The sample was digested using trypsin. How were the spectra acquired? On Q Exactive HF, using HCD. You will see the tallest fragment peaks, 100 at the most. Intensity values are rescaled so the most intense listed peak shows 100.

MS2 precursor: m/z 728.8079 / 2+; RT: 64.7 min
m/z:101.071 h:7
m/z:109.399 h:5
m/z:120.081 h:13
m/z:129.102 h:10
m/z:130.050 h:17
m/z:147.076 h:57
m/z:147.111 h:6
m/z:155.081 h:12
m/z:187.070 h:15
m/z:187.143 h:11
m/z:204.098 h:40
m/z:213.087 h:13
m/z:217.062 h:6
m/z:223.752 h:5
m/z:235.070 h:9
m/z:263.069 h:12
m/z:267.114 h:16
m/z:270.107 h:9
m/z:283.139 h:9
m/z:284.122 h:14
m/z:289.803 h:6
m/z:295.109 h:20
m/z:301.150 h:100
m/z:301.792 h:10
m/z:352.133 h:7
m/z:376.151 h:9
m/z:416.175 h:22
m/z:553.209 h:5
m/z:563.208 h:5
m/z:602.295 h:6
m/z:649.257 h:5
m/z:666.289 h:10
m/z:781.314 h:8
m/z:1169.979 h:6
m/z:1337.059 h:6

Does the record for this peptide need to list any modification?
Yes, it has oxidation on M1 and oxidation on M9.

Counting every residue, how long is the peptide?
13 amino acid residues.

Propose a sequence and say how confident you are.
M[Oxidation]FGSNLDLM[Oxidation]DPGQ (confidence 0.99)

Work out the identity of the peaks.
y3	301.150
y1	147.076
y2	204.098
y4	416.175
b2	295.109
y1-17	130.050
a2	267.114
y2-17	187.070
y3-17	284.122
F immonium	120.081
internal DP	213.087
internal PG	155.081
internal M[Oxidation]D	263.069
b6	666.289
internal DLM[Oxidation]	376.151
y3-18	283.139
internal DPG	270.107
b7	781.314
b3	352.133
Q immonium	101.071
b6-64	602.295
b5	553.209
b6-17	649.257
y5	563.208

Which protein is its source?
cAMP-dependent protein kinase type II-alpha regulatory subunit (Prkar2a, P12367, Mus musculus), residues 389 to 401.

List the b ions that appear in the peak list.
b2, b3, b5, b6 and b7.

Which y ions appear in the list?
y1, y2, y3, y4 and y5.

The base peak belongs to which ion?
The peak at m/z 301.150 belongs to y3, i.e. the last 3 residues (PGQ), charge 1+.